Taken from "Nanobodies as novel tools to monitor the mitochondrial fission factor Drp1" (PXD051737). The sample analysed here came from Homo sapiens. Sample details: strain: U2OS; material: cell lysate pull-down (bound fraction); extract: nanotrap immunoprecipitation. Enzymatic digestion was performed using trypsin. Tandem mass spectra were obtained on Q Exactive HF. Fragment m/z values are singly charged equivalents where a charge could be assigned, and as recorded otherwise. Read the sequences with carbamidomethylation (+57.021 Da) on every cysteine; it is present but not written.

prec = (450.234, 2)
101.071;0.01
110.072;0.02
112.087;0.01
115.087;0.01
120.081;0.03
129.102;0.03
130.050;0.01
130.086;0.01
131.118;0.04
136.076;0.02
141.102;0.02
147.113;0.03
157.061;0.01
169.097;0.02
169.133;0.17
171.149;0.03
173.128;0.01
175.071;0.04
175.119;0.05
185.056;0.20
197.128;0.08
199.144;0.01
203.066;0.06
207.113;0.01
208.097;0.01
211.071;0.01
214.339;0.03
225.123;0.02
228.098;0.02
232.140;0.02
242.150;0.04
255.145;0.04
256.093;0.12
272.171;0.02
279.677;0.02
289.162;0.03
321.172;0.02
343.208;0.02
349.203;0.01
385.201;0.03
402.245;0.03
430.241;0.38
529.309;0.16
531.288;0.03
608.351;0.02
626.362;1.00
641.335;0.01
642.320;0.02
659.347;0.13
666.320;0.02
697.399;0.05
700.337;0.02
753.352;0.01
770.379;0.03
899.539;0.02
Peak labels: y1 = 175.119, y2 = 272.171, y3 = 343.208, y4 = 430.241, y5 = 529.309, y6 = 626.362, y7 = 697.399, y7++ = 349.203, b2 = 203.066, y2-NH3 = 255.145, y4-NH3++ = 207.113, y6-H2O = 608.351, b2-H2O = 185.056, b3-H2O = 256.093, a2 = 175.071, int(AP-CO) = 141.102, int(AP) = 169.097, int(PV-CO) = 169.133, int(PV) = 197.128, imm R-NH3 = 112.087
Peptide matches:
* DSAPVSAPR - firm, 99%
Modifications: none
Explained intensity: 74%
Cleavages seen: 7 of 8
Measured neutral mass: 898.453 Da